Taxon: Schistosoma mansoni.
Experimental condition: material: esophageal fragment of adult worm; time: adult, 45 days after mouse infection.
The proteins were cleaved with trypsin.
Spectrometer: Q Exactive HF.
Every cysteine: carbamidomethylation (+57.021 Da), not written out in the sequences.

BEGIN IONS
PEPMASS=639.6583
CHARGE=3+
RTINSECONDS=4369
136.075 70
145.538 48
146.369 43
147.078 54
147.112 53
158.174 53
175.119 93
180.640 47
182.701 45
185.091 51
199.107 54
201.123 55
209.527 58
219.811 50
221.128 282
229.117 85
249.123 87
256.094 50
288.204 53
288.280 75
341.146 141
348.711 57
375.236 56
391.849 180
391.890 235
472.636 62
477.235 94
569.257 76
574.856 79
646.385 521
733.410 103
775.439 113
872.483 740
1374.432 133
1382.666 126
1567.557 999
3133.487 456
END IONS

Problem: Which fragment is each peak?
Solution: 175.119 y1+ +R, 288.204 y2+ +L, 375.236 y3+ +S, 646.385 y6+ +GLT, 775.439 y7+ +E, 872.483 y8+ +P, 249.123 b2+ +TF, 477.235 b4+ +LD, 221.128 a2+, 341.146 int. PNE, 569.257 int. PNEID

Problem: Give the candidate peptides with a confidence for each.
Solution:
1) TFLDPNEIDPEGLTSLR (confidence 99%)

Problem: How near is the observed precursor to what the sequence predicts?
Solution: Compared with the calculated m/z (639.6582), the error amounts to +0.2 ppm.

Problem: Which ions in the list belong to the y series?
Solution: y1, y2, y3, y6, y7 and y8.

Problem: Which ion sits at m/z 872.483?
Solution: The peak at m/z 872.483 belongs to y8+, i.e. the last 8 residues (PEGLTSLR), charge 1+.